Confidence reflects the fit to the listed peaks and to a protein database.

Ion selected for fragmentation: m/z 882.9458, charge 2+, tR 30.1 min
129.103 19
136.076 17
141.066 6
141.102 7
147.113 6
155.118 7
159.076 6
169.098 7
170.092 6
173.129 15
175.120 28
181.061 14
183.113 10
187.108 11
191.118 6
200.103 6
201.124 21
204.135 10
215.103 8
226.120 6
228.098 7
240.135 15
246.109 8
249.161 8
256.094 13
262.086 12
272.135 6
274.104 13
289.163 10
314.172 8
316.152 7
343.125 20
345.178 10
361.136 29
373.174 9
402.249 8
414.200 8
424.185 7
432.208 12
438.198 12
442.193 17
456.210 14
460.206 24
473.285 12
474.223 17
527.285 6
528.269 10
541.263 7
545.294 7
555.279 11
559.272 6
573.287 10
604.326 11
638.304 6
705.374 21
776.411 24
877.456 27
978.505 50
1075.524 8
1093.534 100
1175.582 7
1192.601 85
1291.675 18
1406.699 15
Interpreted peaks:
mz,ion
141.066,internal-GT-H2O
159.076,internal-GT
173.129,a2
175.120,y1
183.113,b2-H2O
187.108,internal-DV-CO
201.124,b2
215.103,internal-DV
228.098,internal-SGT-H2O
240.135,b3-H2O
246.109,internal-SGT
256.094,internal-GTD-H2O
272.135,y2-NH3
274.104,internal-GTD
289.163,y2
314.172,internal-DVV
316.152,internal-TDV
361.136,internal-SGTD
373.174,internal-GTDV
402.249,y3
456.210,b5-H2O
473.285,y4
474.223,b5
545.294,a6
555.279,b6-H2O
573.287,b6
604.326,y5
705.374,y6
776.411,y7
877.456,y8
978.505,y9
1075.524,y10-H2O
1093.534,y10
1175.582,y11-NH3
1192.601,y11
1291.675,y12
1406.699,y13
First choice: LSGTDVVDTTATMALNR
Assignment confidence: 99%
Molecular formula: C72H125N21O28S
Precursor error: +2.7 ppm
Share of listed intensity explained: 71%
Backbone bonds with an ion: 14 of 16
Protein match: Large ribosomal subunit protein bL35 (rpmI, A0A0K2G751)
Residues: 43-59
Taxon: Nitrospira moscoviensis

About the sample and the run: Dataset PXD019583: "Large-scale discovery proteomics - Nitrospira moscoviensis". Species of origin: Nitrospira moscoviensis. Protein digestion was performed with trypsin. The instrument was Q Exactive.